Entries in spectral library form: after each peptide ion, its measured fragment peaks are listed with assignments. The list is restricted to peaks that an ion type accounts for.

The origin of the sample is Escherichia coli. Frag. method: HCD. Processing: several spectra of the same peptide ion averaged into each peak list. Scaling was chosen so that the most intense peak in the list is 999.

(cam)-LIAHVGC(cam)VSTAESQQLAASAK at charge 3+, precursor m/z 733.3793
200.141=647 (y2-H2O)
256.204=990 (a2)
284.199=373 (b2)
305.184=670 (y3)
376.223=526 (y4)
447.259=645 (y5)
492.296=378 (b4)
560.344=752 (y6)
591.366=403 (b5)
688.404=529 (y7)
808.419=872 (b7)
816.469=527 (y8)
886.474=527 (y9-NH3)
903.492=999 (y9)
907.485=694 (b8)
1032.541=573 (y10)
1077.563=249 (b10-H2O)
Confidence in the match: good, 90%
Also possible: LIAH(cam)VGC(cam)VSTAESQQLAASAK [speculative, 5%]

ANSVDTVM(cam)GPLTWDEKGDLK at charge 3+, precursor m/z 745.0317
158.092=137 (a2)
159.092=124 (imm. W)
169.060=410 (b2-NH3)
186.087=779 (b2)
255.108=418 (b3-H2O)
260.196=855 (y2)
273.118=337 (b3)
354.176=99 (b4-H2O)
432.246=184 (y4)
560.340=138 (y5)
679.849=129 (y12²⁺)
680.348=132 (y12²⁺ iso1)
689.381=220 (y6)
804.408=210 (y7)
971.989=999 (y17-H2O²⁺)
990.485=175 (y8)
1091.533=153 (y9)
1358.692=150 (y12)
Confidence in the match: good, 90%
Also possible: ANSVD(cam)TVMGPLTWDEKGDLK [speculative, 5%]